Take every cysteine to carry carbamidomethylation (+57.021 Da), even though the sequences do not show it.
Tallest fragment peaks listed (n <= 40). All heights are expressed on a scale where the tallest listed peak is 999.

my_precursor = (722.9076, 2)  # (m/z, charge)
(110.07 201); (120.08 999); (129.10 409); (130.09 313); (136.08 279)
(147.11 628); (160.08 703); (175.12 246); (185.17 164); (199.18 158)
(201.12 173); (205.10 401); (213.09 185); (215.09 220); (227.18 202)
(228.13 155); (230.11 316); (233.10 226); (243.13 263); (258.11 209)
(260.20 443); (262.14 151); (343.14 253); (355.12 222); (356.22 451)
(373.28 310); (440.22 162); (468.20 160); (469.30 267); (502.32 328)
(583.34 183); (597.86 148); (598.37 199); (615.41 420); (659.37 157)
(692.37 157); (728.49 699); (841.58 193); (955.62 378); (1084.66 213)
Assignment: MTQENILLEIIK (confidence 99%)
Mods: none; Calculated monoisotopic mass: 1443.8007 Da; Backbone bonds with an ion: 10 of 11
What each peak is:
- y1-H2O, 129.10
- y1-NH3, 130.09
- y1, 147.11
- int(IL-CO), 199.18
- a2, 205.10
- b2-H2O, 215.09
- int(IL), 227.18
- int(NI), 228.13
- int(TQ), 230.11
- b2, 233.10
- int(LE), 243.13
- int(QE), 258.11
- y2, 260.20
- b3-H2O, 343.14
- int(LLE), 356.22
- y3, 373.28
- y8-H2O++, 469.30
- y4, 502.32
- y10-H2O++, 597.86
- y5, 615.41
- y6, 728.49
- y7, 841.58
- y8, 955.62
- y9, 1084.66

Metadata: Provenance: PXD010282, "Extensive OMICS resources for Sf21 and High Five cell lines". The study's record names Spodoptera frugiperda and Trichoplusia ni. Cleavage enzyme: trypsin. Charge deconvolution was applied to those fragments whose charge was readable.